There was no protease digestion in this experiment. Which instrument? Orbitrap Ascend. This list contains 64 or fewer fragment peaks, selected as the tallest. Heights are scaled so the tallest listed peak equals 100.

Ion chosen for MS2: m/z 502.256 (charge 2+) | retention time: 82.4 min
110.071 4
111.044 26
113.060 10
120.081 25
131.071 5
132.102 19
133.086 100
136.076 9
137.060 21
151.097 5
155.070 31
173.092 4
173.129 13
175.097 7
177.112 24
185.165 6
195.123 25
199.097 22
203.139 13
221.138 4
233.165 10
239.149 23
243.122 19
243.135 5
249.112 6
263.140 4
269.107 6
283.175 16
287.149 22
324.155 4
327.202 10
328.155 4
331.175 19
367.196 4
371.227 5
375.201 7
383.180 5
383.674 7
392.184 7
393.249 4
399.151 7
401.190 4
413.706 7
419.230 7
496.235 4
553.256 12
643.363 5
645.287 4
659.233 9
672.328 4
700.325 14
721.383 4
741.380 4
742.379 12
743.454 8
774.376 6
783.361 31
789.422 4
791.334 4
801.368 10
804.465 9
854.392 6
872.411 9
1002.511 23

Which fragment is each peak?
132.10 y1
203.14 y2
269.11 b2
496.24 b4
553.26 b5
700.33 b6
801.37 b7
401.19 b7(2+)
872.41 b8
783.36 b7-18
392.18 b7-18(2+)
854.39 b8-18
672.33 a6
110.07 Imm-H
120.08 Imm-F

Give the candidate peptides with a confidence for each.
- HMINGFTAL - 99%

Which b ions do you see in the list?
b2, b4, b5, b6, b7 and b8.